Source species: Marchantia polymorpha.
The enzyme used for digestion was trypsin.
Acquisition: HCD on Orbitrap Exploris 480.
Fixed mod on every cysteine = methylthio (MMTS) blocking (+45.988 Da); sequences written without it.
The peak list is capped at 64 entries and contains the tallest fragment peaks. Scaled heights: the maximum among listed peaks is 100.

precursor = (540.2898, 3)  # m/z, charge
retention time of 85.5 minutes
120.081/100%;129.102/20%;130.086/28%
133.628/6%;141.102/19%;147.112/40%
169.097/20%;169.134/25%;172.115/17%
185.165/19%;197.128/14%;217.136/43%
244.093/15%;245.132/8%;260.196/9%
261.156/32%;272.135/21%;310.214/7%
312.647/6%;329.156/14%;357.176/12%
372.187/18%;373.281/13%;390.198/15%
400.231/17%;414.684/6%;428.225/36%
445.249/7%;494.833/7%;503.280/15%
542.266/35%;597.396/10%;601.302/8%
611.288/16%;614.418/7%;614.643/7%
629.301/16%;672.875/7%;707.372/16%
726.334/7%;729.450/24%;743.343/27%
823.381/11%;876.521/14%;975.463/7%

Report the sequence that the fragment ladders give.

A precursor at m/z 540.2898 with charge 3+ means a neutral mass of 1617.848 Da.

y series, C-terminal end first, starting from the mass of water plus a proton (19.018):
y1 147.112: +128.094 = K
y2 260.196: +113.084 = L/I
y3 373.281: +113.085 = L/I
y5 614.418: +241.137 = tentatively L/I + Q, order unknown
y6 729.450: +115.032 = D
y7 876.521: +147.071 = F
From the final y ion to the full peptide (MH+): 742.33 = a gap (residues unknown)

b-ion ladder, read starting at the N-terminus, from a single proton (1.007):
b2 272.135: +271.128 = tentatively D + R, order unknown
b3 329.156: +57.021 = G
b4 428.225: +99.069 = V
b5 542.266: +114.041 = N
b6 629.301: +87.035 = S
b7 743.343: +114.042 = N

Reading, N- to C-terminus: <271.128>GVNSNFD<241.137>LLK (unresolved stretches are given as masses). L stands for leucine or isoleucine, which have the same mass.

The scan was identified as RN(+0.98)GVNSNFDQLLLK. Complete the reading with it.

271.128 = RN(+0.98) (calculated 271.128)
241.137 = QL (calculated 241.143)
Peptide mass: 1617.847 Da (calculated).

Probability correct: 99%
Fragment annotation: 120.081 = imm. F; 129.102 = y1-H2O; 130.086 = y1-NH3; 147.112 = y1; 244.093 = DQ internal; 260.196 = y2; 272.135 = b2; 329.156 = b3; 357.176 = DQL internal; 373.281 = y3; 400.231 = a4; 428.225 = b4; 542.266 = b5; 597.396 = y5-NH3; 601.302 = a6; 611.288 = b6-H2O; 614.418 = y5; 629.301 = b6; 729.450 = y6; 743.343 = b7; 876.521 = y7